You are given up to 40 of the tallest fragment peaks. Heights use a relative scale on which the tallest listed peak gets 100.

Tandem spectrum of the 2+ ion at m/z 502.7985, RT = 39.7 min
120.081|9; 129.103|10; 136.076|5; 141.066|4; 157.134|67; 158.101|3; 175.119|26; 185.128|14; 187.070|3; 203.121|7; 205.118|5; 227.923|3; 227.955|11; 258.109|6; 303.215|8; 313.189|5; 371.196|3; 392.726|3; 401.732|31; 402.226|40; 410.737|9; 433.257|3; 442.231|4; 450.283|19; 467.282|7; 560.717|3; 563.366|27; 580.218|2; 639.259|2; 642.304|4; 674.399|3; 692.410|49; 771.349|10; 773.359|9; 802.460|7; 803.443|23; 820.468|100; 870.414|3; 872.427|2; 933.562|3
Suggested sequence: AIQELRFK
Conf.: moderate
Close rivals: AIQERLFK (very weak)
The peaks leave doubt about the order of one residue pair.
Precursor neutral mass: 1003.582 Da
Matched peaks for the leading candidate: 450.283 y3 +RFK; 563.366 y4 +L; 692.410 y5 +E; 820.468 y6 +Q; 410.737 y6++; 933.562 y7 +I; 467.282 y7++; 185.128 b2 +AI; 313.189 b3 +Q; 442.231 b4 +E; 129.103 y1-H2O; 433.257 y3-NH3; 674.399 y5-H2O; 802.460 y6-H2O; 803.443 y6-NH3; 401.732 y6-H2O++; 402.226 y6-NH3++; 157.134 a2; 258.109 internal QE; 371.196 internal IQE; 120.081 immonium F

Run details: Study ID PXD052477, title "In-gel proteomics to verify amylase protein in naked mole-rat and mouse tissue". The study's record names Mus musculus and Heterocephalus glaber. Recorded for this sample: extract: in-gel tryptic digest. Protein cleavage by trypsin. Recorded with HCD fragmentation (instrument: Orbitrap Exploris 480).